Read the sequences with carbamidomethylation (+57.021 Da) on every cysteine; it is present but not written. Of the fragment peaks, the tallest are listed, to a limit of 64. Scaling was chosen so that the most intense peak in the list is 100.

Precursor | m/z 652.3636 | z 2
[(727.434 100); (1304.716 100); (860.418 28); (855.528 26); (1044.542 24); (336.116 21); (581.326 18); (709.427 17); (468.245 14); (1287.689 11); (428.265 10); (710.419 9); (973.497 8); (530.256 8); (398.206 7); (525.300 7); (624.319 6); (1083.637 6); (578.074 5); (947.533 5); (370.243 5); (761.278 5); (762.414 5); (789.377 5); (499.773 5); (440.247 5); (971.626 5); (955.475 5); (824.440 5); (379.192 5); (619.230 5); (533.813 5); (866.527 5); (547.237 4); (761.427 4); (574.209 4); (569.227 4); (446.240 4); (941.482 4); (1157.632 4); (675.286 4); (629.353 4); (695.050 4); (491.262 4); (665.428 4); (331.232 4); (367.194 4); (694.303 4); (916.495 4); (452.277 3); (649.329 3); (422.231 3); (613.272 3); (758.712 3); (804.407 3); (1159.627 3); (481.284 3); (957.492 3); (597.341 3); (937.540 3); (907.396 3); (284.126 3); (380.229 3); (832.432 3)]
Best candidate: GYDLKPDAIAIK
Probability: 99%
Mods: none
Theoretical neutral mass: 1302.7184 Da
Error: -4.4 ppm
Intensity explained: 51%
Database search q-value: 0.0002
Organism: Mus musculus
Precursor neutral mass: 1302.713 Da
Annotation: y3 +AIK 331.232 | y7 727.434 | y8 +K 855.528 | y8^2 428.265 | y10 +DL 1083.637 | b3 +GYD 336.116 | b7 789.377 | b8 +A 860.418 | b9 +I 973.497 | b10 +A 1044.542 | b11 +I 1157.632 | y7-18 709.427 | y7-17 710.419 | y10-17^2 533.813 | b9-18 955.475 | int PDA 284.126 | int PDAIA 468.245 | int PDAIAI 581.326

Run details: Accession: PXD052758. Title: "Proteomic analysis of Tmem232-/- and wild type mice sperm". Origin (species): Mus musculus. Experimental condition: material: sperm from caudal epididymis; time: 8 weeks old; multiplexed genotypes: Tmem232 knockout and wild type. Digestion protease: trypsin. What were the spectra measured on? timsTOF Pro. Multiply charged fragments may be listed at their singly charged m/z, since the data were charge-deconvoluted.